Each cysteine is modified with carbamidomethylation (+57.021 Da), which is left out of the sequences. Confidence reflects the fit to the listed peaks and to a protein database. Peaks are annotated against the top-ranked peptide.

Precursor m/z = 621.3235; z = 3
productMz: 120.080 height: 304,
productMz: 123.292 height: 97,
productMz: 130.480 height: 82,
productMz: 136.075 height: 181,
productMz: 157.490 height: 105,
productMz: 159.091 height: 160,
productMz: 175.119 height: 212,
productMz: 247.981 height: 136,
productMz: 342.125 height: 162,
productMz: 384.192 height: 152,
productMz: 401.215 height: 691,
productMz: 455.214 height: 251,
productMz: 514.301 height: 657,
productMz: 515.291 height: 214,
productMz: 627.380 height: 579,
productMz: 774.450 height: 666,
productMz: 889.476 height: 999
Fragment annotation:
y7 889.476
y3 401.215
y6 774.450
y4 514.301
y5 627.380
immonium F 120.080
b4-H2O 455.214
y1 175.119
b3-H2O 342.125
y3-NH3 384.192
Candidates, best first:
1. EETLSTAQLDFLLPER - 0.90
Molecular formula: C82H132N20O29; Mass error: +0.9 ppm; Intensity explained: 83%; Bond coverage: 6 of 15; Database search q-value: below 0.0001; Protein: Threonine--tRNA ligase (thrS, P67584); Location: 483-498; Organism: Staphylococcus aureus; Precursor neutral mass: 1860.949 Da; Order taken from the database: E1-L9, P14-E15

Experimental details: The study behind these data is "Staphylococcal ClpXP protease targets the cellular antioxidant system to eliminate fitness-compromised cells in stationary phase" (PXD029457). The sample analysed here came from Staphylococcus aureus. The protease here was trypsin. Acquisition instrument: Orbitrap Fusion Lumos.